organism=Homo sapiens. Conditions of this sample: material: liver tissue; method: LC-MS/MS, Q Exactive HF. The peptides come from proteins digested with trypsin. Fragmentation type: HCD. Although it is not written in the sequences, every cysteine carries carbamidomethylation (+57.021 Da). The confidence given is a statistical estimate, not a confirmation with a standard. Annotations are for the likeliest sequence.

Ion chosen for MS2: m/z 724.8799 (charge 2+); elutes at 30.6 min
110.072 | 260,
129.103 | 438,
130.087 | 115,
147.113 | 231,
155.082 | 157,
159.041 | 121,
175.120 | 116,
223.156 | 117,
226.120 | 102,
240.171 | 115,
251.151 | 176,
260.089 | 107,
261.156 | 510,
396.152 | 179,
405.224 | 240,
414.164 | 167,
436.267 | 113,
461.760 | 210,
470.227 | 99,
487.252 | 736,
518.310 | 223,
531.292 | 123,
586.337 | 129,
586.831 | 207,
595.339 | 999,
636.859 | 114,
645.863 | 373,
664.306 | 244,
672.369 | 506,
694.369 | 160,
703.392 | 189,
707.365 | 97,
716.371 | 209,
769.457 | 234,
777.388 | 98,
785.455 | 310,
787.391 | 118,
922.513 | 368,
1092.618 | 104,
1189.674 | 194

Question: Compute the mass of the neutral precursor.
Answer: 1447.745 Da [(m/z − 1.00728) × 2].

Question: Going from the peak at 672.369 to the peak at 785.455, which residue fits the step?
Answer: Taking the difference yields 113.086, in agreement with leucine or isoleucine (L/I), residue mass 113.084.

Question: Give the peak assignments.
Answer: 147.113 y1, 261.156 y2, 487.252 y4, 672.369 y6, 785.455 y7, 922.513 y8, 461.760 y8++, 1092.618 y10, 1189.674 y11, 595.339 y11++, 645.863 y12++, 159.041 b1, 260.089 b2, 414.164 b4, 664.306 b6, 777.388 b7, 129.103 y1-H2O, 130.087 y1-NH3, 470.227 y4-NH3, 586.337 y11-H2O++, 586.831 y11-NH3++, 636.859 y12-H2O++, 396.152 b4-H2O, 716.371 p-NH3++, 155.082 int. PG, 223.156 int. LH-CO, 251.151 int. LH, 405.224 int. PGLH, 436.267 int. HIGK, 518.310 int. PGLHI, 110.072 imm(H)

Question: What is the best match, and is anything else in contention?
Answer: (carb)-DTPGLHIGKPENK
Match confidence: 0.99

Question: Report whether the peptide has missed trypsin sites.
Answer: It has none.